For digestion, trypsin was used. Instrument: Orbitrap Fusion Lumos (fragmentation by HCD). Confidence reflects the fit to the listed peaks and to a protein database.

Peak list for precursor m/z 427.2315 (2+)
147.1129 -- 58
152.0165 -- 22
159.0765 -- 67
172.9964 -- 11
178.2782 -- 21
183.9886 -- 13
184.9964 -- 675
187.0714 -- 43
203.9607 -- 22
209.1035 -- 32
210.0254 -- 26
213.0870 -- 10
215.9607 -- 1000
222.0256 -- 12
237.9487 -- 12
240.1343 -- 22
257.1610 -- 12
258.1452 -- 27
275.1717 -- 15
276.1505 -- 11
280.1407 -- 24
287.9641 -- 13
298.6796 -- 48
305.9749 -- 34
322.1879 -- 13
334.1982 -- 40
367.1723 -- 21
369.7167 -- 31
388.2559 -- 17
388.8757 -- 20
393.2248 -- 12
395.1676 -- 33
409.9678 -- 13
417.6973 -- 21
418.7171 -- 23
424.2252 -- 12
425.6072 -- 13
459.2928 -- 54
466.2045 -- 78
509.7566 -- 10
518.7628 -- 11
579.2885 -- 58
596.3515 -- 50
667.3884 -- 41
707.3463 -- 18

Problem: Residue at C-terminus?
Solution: That is lysine (K).

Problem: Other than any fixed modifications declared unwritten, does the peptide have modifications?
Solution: Yep: deamidation on N1.

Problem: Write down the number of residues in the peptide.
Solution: The peptide has 8 residues.

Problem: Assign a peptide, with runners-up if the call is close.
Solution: N[Deamidated]AAHAIQK
Match probability: 99%

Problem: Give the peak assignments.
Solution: 147.1129 (y1), 159.0765 (a2), 187.0714 (b2), 257.1610 (y2-H2O), 258.1452 (y2-NH3), 275.1717 (y2), 280.1407 (internal AAH), 298.6796 (y5^2), 322.1879 (internal HAI), 334.1982 (y6^2), 367.1723 (a4), 369.7167 (y7^2), 388.2559 (y3), 393.2248 (internal AHAI), 395.1676 (b4), 418.7171 (p-NH3^2), 459.2928 (y4), 466.2045 (b5), 579.2885 (b6), 596.3515 (y5), 667.3884 (y6), 707.3463 (b7)

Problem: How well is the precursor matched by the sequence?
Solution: Taking 427.2300 as the calculated m/z, the error equals +3.6 ppm.

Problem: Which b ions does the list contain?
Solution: b2, b4, b5, b6 and b7.

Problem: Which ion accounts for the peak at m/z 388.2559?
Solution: m/z 388.2559 is identified as y3, representing the last 3 residues (IQK), charge 1+.